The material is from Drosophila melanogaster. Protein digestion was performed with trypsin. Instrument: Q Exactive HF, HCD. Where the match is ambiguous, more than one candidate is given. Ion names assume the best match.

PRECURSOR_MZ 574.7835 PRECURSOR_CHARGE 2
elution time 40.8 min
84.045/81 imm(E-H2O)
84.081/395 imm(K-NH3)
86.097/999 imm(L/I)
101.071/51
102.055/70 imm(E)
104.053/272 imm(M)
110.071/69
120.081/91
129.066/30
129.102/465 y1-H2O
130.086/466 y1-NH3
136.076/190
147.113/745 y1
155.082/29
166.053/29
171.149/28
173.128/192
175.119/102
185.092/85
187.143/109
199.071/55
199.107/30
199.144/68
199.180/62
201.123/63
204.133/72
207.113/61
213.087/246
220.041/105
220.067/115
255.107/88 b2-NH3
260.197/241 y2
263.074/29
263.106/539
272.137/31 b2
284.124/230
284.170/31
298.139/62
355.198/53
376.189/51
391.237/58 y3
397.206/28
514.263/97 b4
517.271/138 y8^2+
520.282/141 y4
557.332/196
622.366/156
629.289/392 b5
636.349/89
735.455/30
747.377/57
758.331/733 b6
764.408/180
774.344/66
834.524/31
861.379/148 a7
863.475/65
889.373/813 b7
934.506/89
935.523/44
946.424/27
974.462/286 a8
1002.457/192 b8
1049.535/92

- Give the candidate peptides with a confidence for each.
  {"DRLEDEMIK": "secure"}

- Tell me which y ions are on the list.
  y1, y2, y3, y4 and y8.